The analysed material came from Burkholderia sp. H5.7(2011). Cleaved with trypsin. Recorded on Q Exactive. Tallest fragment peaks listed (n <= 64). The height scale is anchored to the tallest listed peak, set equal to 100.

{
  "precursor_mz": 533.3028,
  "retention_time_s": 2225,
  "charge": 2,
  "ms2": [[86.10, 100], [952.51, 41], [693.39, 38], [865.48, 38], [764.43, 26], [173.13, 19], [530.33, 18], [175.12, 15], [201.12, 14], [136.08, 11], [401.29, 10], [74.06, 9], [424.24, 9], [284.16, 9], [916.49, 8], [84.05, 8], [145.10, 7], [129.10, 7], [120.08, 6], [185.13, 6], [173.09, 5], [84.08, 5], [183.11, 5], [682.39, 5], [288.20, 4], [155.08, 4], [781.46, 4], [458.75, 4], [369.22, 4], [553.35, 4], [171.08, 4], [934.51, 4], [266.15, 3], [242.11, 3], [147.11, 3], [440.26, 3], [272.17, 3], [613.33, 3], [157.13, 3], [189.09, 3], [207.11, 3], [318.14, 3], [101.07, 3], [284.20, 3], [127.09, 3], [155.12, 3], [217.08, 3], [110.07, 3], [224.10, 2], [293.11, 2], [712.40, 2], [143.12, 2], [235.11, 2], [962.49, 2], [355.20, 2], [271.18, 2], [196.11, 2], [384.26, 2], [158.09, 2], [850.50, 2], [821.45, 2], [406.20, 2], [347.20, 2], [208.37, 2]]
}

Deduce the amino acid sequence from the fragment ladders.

The 2+ precursor at m/z 533.3028 corresponds to a neutral mass of 1064.591 Da.

The y-ion series, read from the C-terminus, with a start of 19.018 (water plus a proton):
y1 175.12: +156.10 = R
y2 288.20: +113.08 = L/I
y3 401.29: +113.09 = L/I
y4 530.33: +129.04 = E
y5 693.39: +163.06 = Y
y6 764.43: +71.04 = A
y7 865.48: +101.05 = T
y8 952.51: +87.03 = S
From the final y ion to the whole peptide (MH+): 113.09 = L/I

Match = ISTAYELLR, mass (calc.) = 1064.587 Da. Caveat: nothing in these steps tells L from I.

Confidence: almost certain, 99%
Fragment assignments: 175.12 [y1]; 288.20 [y2]; 401.29 [y3]; 530.33 [y4]; 693.39 [y5]; 347.20 [y5^2]; 764.43 [y6]; 865.48 [y7]; 952.51 [y8]; 201.12 [b2]; 158.09 [y1-17]; 271.18 [y2-17]; 384.26 [y3-17]; 424.24 [y7-18^2]; 934.51 [y8-18]; 183.11 [b2-18]; 284.16 [b3-18]; 355.20 [b4-18]; 173.13 [a2]; 145.10 [internal TA-28]; 155.08 [internal TA-18]; 171.08 [internal ST-18]; 173.09 [internal TA]; 189.09 [internal ST]; 207.11 [internal AY-28]; 235.11 [internal AY]; 293.11 [internal YE]; 406.20 [internal YEL]; 74.06 [immonium T]; 84.05 [immonium E-18]; 86.10 [immonium L/I]; 136.08 [immonium Y]